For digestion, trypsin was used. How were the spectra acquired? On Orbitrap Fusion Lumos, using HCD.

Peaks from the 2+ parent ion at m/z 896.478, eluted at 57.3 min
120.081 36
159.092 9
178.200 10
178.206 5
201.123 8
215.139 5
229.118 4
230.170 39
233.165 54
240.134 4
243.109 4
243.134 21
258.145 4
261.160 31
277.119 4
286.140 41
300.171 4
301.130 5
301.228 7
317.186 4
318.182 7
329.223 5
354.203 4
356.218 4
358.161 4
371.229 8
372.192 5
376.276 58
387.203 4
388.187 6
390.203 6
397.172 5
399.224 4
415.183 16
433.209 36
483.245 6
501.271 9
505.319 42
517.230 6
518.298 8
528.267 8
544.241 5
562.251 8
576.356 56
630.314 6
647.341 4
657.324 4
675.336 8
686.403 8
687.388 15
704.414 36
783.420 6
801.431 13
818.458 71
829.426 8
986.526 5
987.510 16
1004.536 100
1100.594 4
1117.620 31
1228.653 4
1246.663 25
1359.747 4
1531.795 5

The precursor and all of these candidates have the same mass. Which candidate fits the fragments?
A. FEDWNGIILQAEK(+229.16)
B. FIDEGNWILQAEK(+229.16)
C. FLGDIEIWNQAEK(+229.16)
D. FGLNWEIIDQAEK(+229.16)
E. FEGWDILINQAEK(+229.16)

Answer: C

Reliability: secure, 99%
Matched peaks: 376.276: y1, 505.319: y2, 576.356: y3, 704.414: y4, 818.458: y5, 1004.536: y6, 1117.620: y7, 1246.663: y8, 1359.747: y9, 1531.795: y11, 261.160: b2, 318.182: b3, 433.209: b4, 675.336: b6, 686.403: y4-H2O, 687.388: y4-NH3, 801.431: y5-NH3, 986.526: y6-H2O, 987.510: y6-NH3, 1100.594: y7-NH3, 1228.653: y8-H2O, 300.171: b3-H2O, 657.324: b6-H2O, 233.165: a2, 647.341: a6, 201.123: internal DI-CO, 215.139: internal IE-CO, 229.118: internal DI, 243.109: internal NQ, 243.134: internal IE, 286.140: internal LGD, 301.130: internal WN, 356.218: internal IEI, 358.161: internal DIE, 399.224: internal LGDI, 415.183: internal GDIE, 120.081: Imm-F, 159.092: Imm-W, 230.170: tag ion